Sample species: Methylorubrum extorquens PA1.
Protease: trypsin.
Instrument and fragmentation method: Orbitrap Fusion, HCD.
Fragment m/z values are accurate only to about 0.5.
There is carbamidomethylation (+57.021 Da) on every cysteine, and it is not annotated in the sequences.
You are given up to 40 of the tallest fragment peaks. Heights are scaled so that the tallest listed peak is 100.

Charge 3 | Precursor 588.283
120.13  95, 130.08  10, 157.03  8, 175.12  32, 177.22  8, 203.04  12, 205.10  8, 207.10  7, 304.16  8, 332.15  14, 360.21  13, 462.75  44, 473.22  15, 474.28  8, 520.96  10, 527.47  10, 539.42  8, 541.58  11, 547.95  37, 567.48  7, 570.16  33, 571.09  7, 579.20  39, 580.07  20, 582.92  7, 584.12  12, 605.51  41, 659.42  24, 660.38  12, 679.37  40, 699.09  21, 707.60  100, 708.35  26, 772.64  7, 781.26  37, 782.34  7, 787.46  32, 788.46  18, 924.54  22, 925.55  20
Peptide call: DSFGFDGLHQWLANR
ID confidence: 99%
Modified residues: none; Monoisotopic mass: 1761.8223 Da; Cleavages seen: 10 of 14
Annotated peaks:
  120.13 F immonium
  157.03 y1-H2O
  175.12 y1
  203.04 b2
  332.15 b3-H2O
  360.21 y3
  462.75 y7^2+
  473.22 y4
  520.96 y13^3+
  547.95 y9^2+
  605.51 y10^2+
  659.42 y5
  660.38 y5 13C
  707.60 y12^2+
  781.26 y13^2+
  787.46 y6
  788.46 y6 13C
  924.54 y7